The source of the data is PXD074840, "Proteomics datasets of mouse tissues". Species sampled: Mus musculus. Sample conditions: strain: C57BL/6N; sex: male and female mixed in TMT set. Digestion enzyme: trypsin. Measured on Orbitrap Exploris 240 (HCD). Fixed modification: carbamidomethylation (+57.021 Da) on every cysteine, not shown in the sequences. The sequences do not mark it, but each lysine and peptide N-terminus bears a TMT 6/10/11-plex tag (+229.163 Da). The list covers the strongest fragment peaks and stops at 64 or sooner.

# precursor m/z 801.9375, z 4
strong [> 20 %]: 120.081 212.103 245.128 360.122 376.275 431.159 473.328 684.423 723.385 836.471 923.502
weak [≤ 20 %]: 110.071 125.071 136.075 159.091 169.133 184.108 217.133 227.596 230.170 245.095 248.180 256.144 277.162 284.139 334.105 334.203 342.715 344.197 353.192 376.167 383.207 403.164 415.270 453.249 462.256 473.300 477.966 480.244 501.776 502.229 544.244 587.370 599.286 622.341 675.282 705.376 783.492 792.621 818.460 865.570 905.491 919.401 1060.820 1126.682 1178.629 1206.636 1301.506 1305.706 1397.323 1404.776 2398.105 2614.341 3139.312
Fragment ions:
mz,ion
120.081,imm F
159.091,imm W
184.108,internal PN-28
212.103,internal PN
217.133,internal PF-28
230.170,tag ion
245.095,internal M[Oxidation]P
245.128,internal PF
256.144,internal PW-28
284.139,internal PW
334.203,y4-17^2+
342.715,y4^2+
344.197,internal PFV
376.275,y1
383.207,internal PWV
473.328,y2
587.370,y3
622.341,b4
675.282,internal PMDALM[Oxidation]
684.423,y4
705.376,b5-18
723.385,b5
783.492,y5
818.460,b6-18
836.471,b6
905.491,b7-18
923.502,b7
1126.682,y8
1206.636,b9
1305.706,b10
1404.776,b11
Suggested sequence: SFGTTISPWVVPMDALM[Oxidation]PFVVPNPK
Assignment confidence: tentative, 50%
Other contenders: SFGTTISPWVVPM[Oxidation]DALMPFVVPNPK - tentative, 45%
Protein match: Fumarylacetoacetase (Fah, P35505)
Location: 254-278
Taxon: Mus musculus